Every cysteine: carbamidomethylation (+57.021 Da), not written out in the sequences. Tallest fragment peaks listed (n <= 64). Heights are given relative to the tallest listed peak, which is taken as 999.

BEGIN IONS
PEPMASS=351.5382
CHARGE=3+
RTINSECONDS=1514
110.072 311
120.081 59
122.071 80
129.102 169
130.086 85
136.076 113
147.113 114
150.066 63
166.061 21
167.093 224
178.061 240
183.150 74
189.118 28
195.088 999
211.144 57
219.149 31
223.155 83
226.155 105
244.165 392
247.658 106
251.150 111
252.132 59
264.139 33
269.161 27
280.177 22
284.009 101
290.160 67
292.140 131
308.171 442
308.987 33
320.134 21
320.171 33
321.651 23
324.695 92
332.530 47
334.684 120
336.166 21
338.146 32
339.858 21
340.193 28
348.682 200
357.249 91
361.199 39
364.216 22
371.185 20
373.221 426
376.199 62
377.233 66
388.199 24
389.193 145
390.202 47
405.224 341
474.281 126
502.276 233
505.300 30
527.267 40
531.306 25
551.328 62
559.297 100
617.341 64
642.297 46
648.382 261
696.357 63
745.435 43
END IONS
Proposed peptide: GHIPPGHIPK, 99%
Chemical formula: C49H77N15O11
Precursor error: +0.1 ppm
Matched intensity: 78%
Source protein: MARVEL domain-containing protein 2 (MARVELD2, Q8N4S9)
Protein positions: 426-435
Species: Homo sapiens
Order not shown by the fragments: none
Interpreted peaks: 147.113 y1 +K; 244.165 y2 +P; 357.249 y3 +I; 247.658 y4++ +H; 551.328 y5 +G; 648.382 y6 +P; 324.695 y6++; 745.435 y7 +P; 373.221 y7++; 332.530 y9+++ +HI; 195.088 b2 +GH; 308.171 b3 +I; 405.224 b4 +P; 502.276 b5 +P; 559.297 b6 +G; 696.357 b7 +H; 348.682 b7++; 129.102 y1-H2O; 130.086 y1-NH3; 226.155 y2-H2O; 290.160 b3-H2O; 167.093 a2; 280.177 a3; 474.281 a5; 531.306 a6; 183.150 internal-IP-CO; 211.144 internal-IP; 223.155 internal-HI-CO; 251.150 internal-HI; 252.132 internal-PPG; 292.140 internal-PGH; 389.193 internal-PPGH; 110.072 imm(H)

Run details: Organism(s): Homo sapiens. Frag. method: HCD.